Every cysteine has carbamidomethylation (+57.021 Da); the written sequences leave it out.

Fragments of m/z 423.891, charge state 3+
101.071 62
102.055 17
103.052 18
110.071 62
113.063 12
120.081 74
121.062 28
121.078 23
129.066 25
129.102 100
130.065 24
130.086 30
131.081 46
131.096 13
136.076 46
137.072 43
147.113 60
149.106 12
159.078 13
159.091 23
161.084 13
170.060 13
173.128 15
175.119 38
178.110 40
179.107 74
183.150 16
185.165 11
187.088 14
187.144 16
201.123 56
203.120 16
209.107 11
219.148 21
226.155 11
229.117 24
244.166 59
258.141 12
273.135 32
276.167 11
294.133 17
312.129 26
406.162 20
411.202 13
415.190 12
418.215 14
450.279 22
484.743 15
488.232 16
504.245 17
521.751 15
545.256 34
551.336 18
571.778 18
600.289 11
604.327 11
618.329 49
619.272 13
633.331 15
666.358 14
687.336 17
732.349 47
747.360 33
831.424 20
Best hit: KVFNDDTFRK (99%)
Modified residues: none
Elemental formula: C57H88N16O17
Protein match: D-3-phosphoglycerate dehydrogenase (LOC112283302, A0A2K1L7G3)
Residues: 412-421
Organism: Physcomitrium patens
Residues the ladder does not order: K1-V2, F3-D5, F8-R9
Matched peaks: immonium F = 120.081 | y1-H2O = 129.102 | y1-NH3 = 130.086 | y1 = 147.113 | y4^2 = 276.167 | precursor-NH3^3 = 418.215 | y3 = 450.279 | y8^2 = 521.751 | y4 = 551.336 | y5 = 666.358

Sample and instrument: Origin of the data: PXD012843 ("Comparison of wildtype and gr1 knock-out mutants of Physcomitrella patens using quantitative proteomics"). Organism: Physcomitrium patens. Sample details: material: protonema; treatment: high light; time: 1 h; mixed genotypes: wild type background (plastid roGFP2 sensor line) and gr1 knockout. The digesting enzyme was trypsin. Fragmentation by HCD; spectra measured on Q Exactive.